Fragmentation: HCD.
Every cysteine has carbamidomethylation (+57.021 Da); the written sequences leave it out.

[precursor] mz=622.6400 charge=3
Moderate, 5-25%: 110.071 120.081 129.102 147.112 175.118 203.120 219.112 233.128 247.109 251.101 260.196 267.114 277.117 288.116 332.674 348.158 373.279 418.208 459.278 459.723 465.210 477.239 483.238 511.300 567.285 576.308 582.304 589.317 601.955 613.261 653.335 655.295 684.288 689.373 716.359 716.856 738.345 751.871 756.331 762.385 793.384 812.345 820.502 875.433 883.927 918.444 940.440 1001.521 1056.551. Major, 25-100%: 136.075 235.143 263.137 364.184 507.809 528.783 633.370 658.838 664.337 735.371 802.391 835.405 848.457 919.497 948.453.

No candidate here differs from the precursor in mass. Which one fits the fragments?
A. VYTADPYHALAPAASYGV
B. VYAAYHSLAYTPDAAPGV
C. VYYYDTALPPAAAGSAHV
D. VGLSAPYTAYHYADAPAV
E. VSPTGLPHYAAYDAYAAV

A
A count of matched b and y ions gives 14 for A, 3 for B, 3 for C, 1 for D and 1 for E.

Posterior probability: 99%
Peaks accounted for:
ion	m/z
immonium Y	136.075
a2	235.143
y16^2	802.391
y7	664.337
y10	919.497
b3	364.184
y9	848.457
y13^2	658.838
y8	735.371
b2	263.137
y11^2	528.783
y17^2	883.927
y15^2	751.871
immonium H	110.071
y11	1056.551
int PYHAL	582.304
y14^2 13C	716.856
y14^2	716.359
y16-H2O^2	793.384
b8-H2O^2	465.210
y6	567.285